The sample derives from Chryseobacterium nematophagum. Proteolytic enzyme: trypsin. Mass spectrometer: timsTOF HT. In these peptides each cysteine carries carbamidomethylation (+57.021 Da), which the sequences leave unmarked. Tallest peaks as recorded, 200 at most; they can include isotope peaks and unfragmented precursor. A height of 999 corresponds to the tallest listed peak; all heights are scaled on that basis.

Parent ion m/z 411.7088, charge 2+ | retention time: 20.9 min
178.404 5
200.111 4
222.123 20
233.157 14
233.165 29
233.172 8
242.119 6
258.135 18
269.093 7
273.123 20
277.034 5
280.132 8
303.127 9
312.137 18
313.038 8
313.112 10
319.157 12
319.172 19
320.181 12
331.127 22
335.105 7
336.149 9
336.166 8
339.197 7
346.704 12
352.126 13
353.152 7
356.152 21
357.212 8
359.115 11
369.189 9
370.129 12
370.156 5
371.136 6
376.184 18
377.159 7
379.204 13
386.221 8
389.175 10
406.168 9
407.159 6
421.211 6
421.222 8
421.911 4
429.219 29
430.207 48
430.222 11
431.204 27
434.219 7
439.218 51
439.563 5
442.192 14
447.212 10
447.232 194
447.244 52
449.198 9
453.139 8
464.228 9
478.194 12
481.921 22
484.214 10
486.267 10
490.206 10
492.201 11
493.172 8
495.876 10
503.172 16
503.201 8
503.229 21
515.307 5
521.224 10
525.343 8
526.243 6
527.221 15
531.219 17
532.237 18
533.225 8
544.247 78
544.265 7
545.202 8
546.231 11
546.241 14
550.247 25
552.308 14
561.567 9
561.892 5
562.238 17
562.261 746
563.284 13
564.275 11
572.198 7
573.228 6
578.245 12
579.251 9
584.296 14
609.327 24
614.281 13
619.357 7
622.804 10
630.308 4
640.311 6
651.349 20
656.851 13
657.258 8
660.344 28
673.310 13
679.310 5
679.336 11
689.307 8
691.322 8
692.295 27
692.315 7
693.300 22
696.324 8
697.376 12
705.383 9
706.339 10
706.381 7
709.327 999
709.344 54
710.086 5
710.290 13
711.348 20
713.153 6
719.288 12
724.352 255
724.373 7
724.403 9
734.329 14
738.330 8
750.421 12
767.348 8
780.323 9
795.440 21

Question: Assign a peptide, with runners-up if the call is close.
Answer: IFDQSGR [98%]

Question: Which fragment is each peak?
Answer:
319.172 y3 +SGR
447.232 y4 +Q
562.261 y5 +D
709.327 y6 +F
376.184 b3 +IFD
429.219 y4-H2O
430.207 y4-NH3
544.247 y5-H2O
273.123 y5-NH3²⁺
691.322 y6-H2O
692.295 y6-NH3
233.165 a2
313.112 int. DQS-H2O
331.127 int. DQS
478.194 int. FDQS
430.222 y4-H2O 13C
693.300 y6-NH3 13C

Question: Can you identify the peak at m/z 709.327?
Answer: m/z 709.327 corresponds to y6, i.e. the last 6 residues (FDQSGR), charge 1+.